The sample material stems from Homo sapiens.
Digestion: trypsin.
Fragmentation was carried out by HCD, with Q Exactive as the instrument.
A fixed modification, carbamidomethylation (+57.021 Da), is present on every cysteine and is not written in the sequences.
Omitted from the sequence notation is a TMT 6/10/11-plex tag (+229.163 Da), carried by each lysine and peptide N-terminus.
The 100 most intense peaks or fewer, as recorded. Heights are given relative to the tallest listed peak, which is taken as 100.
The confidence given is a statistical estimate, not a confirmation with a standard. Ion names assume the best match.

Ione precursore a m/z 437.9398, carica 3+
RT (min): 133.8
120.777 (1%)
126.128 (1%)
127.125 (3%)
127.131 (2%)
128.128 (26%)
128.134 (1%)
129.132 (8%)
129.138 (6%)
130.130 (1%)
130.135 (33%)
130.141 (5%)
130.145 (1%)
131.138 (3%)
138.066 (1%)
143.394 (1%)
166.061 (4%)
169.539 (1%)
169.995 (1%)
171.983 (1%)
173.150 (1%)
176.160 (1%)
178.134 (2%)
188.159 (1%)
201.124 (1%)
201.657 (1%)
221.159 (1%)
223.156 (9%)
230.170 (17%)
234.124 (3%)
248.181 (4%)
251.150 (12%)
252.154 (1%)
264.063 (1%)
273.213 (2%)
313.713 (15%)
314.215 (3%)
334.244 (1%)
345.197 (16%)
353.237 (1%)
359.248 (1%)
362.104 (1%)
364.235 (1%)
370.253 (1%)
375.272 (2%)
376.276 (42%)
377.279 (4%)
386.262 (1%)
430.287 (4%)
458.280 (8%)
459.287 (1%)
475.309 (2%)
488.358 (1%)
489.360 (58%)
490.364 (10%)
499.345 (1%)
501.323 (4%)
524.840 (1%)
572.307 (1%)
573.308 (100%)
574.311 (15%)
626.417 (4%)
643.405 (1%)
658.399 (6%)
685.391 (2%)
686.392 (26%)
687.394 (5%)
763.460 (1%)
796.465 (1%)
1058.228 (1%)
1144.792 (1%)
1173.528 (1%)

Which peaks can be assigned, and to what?
376.276  y(1)
489.360  y(2)
626.417  y(3)
313.713  y(3)^2+
370.253  y(4)^2+
345.197  b(1)
458.280  b(2)
573.308  b(3)
686.392  b(4)
359.248  y(1)-NH3
475.309  y(6)-H2O^2+
430.287  a(2)
658.399  a(4)
223.156  int(LH-CO)
251.150  int(LH)
364.235  int(LHL)
230.170  tag ion
126.128  reporter
127.125  reporter
127.131  reporter
128.128  reporter
128.134  reporter
129.132  reporter
129.138  reporter
130.130  reporter
130.135  reporter
130.141  reporter
130.145  reporter
131.138  reporter
252.154  int(LH) iso1
314.215  y(3)^2+ iso1
377.279  y(1) iso1
459.287  b(2) iso1
490.364  y(2) iso1
574.311  b(3) iso1
687.394  b(4) iso1

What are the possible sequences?
* DLDLHLK (confidence 99%)

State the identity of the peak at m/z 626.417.
m/z 626.417 corresponds to y(3), i.e. the last 3 residues (HLK), charge 1+.

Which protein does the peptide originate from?
Neuroblast differentiation-associated protein AHNAK (AHNAK, Q09666), residues 2390 to 2396.